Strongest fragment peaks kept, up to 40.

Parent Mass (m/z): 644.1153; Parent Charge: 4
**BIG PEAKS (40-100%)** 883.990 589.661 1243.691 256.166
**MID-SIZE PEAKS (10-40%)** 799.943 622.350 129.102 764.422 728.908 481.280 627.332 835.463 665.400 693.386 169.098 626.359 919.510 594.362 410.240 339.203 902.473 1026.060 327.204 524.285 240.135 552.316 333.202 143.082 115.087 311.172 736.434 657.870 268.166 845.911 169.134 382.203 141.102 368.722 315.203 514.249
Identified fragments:
* 524.285 = y8²⁺
* 1243.691 = y10 +PV
* 622.350 = y10²⁺
* 657.870 = y11²⁺ +A
* 693.386 = y12²⁺ +A
* 728.908 = y13²⁺ +A
* 764.422 = y14²⁺ +A
* 799.943 = y15²⁺ +A
* 835.463 = y16²⁺ +A
* 883.990 = y17²⁺ +P
* 589.661 = y17³⁺
* 919.510 = y18²⁺ +A
* 1026.060 = y21²⁺ +AAA
* 626.359 = y26⁴⁺
* 143.082 = b2 +AA
* 256.166 = b3 +I
* 327.204 = b4 +A
* 594.362 = b7 +PVA
* 665.400 = b8 +A
* 736.434 = b9 +A
* 129.102 = y1-H2O
* 115.087 = a2
* 141.102 = int. AP-CO
* 169.098 = int. AP
* 240.135 = int. AAP
* 268.166 = int. APV
* 311.172 = int. AAAP
* 339.203 = int. APVA
* 410.240 = int. PVAAA
* 481.280 = int. PVAAAA
Peptide: AAIAPVAAAAPAAAAAAPVEEKKEEKK
Conf.: secure
Modified residues: none; Formula: C114H193N31O36; Matched intensity: 83%; Bonds covered: 17 of 26; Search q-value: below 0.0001

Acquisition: Species listed for the study: Nitratidesulfovibrio vulgaris str. Hildenborough and Methanococcus maripaludis S2. Recorded for this sample: treatment: monoculture; material: whole cells; medium: CCMA medium, anaerobic, 37 °C; time: stationary phase. Cleavage enzyme: trypsin. The measurements used Orbitrap Exploris 480 as the mass spectrometer and HCD for fragmentation.